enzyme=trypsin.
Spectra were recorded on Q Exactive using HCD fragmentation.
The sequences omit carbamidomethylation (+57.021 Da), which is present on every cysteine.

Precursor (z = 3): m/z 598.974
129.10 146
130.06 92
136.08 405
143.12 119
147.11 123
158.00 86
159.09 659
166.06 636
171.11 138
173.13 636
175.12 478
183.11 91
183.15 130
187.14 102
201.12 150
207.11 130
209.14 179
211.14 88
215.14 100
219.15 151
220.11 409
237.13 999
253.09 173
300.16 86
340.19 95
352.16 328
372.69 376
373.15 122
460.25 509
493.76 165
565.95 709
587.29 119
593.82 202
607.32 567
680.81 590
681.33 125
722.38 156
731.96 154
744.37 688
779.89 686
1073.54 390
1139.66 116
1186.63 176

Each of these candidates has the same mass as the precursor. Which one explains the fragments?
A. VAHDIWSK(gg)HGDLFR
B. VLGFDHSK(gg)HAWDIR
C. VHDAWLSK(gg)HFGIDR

C (VHDAWLSK(gg)HFGIDR).

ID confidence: 0.99
Interpreted peaks: 143.12 is internal GI-28; 159.09 is imm. W; 171.11 is internal GI; 173.13 is internal LS-28; 175.12 is y1; 183.11 is internal LS-18; 201.12 is internal LS; 209.14 is a2; 237.13 is b2; 253.09 is internal HD; 352.16 is b3; 372.69 is y6^2; 373.15 is internal DAW; 460.25 is y4; 493.76 is y7^2; 565.95 is y13^3; 593.82 is y9^2; 607.32 is y5; 722.38 is y11^2; 744.37 is y6; 779.89 is y12^2; 1073.54 is y8; 1186.63 is y9